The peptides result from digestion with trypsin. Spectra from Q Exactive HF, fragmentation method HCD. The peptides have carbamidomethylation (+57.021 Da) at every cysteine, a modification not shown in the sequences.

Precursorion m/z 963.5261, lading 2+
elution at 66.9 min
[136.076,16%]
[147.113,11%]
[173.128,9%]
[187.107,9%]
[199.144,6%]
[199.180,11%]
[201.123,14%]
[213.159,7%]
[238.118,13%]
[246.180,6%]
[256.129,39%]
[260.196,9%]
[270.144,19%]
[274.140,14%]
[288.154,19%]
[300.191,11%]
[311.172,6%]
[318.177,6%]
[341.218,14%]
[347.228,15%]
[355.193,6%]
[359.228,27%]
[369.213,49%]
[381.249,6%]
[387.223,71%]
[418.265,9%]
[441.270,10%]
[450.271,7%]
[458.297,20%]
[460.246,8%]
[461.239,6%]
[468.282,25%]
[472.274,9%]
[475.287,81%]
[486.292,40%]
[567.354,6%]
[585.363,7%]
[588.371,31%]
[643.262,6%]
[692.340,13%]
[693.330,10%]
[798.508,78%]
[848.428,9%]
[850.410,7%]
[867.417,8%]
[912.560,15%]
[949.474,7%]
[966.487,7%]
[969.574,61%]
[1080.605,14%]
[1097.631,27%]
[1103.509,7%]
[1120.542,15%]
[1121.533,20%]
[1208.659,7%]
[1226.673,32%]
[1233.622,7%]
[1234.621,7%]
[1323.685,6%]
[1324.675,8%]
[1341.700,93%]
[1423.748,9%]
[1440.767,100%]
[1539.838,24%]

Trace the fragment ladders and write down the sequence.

The uncharged mass of the precursor at m/z 963.5261 (2+) is 1925.038 Da.

y series from the C-terminal end, starting value H2O + H+ (19.018):
y1 147.113: +128.095 = K
y2 246.180: +99.067 = V
y3 347.228: +101.048 = T
y4 418.265: +71.037 = A
y5 475.287: +57.022 = G
y6 588.371: +113.084 = L/I
y8 798.508: +210.137 = possibly L/I + P (order not shown)
y10 969.574: +171.066 = possibly G + N (order not shown)
y11 1097.631: +128.057 = Q
y12 1226.673: +129.042 = E
y13 1341.700: +115.027 = D
y14 1440.767: +99.067 = V
y15 1539.838: +99.071 = V
Mass difference, last y ion to MH+: 386.21 = residues not identified by this step

b-ion series, N-terminus onward, starting at 1.007 (a proton):
b2 187.107: +186.100 = possibly S + V (order not shown)
b3 274.140: +87.033 = S
b4 387.223: +113.083 = L/I
b5 486.292: +99.069 = V
b6 585.363: +99.071 = V

What the steps support is [gap 186.100]SLVVDEQ[gap 171.066][gap 210.137]LGATVK; they leave the rest open. Leu and Ile weigh the same, so both are written L.

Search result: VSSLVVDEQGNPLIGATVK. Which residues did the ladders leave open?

186.100 = VS (calculated 186.100)
171.066 = GN (calculated 171.064)
210.137 = PL (calculated 210.137)
Peptide mass: 1925.047 Da (calculated).

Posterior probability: 0.99
Ions assigned: y1+ +K at 147.113 | y2+ +V at 246.180 | y3+ +T at 347.228 | y4+ +A at 418.265 | y5+ +G at 475.287 | y6+ +I at 588.371 | y8+ +PL at 798.508 | y10+ +GN at 969.574 | y11+ +Q at 1097.631 | y12+ +E at 1226.673 | y13+ +D at 1341.700 | y14+ +V at 1440.767 | y15+ +V at 1539.838 | b2+ +VS at 187.107 | b3+ +S at 274.140 | b4+ +L at 387.223 | b5+ +V at 486.292 | b6+ +V at 585.363 | y11-NH3+ at 1080.605 | y12-H2O+ at 1208.659 | y13-H2O+ at 1323.685 | y13-NH3+ at 1324.675 | y14-NH3+ at 1423.748 | b3-H2O+ at 256.129 | b4-H2O+ at 369.213 | b5-H2O+ at 468.282 | b6-H2O+ at 567.354 | a4+ at 359.228 | a5+ at 458.297 | internal SL-CO at 173.128 | internal VV at 199.144 | internal SL at 201.123 | internal LV at 213.159 | internal SSL-H2O at 270.144 | internal SSL at 288.154 | internal SLV at 300.191 | internal PLIG at 381.249
Further peaks fit a co-eluting peptide: IIQSDDTSLSGNYMQIGNTGVTMAANGK, 3+, precursor 962.79. Ions: y3+ at 318.177 | y7+ at 692.340 | y9+ at 848.428 | y10+ at 949.474 | y12+ at 1120.542 | y13+ at 1233.622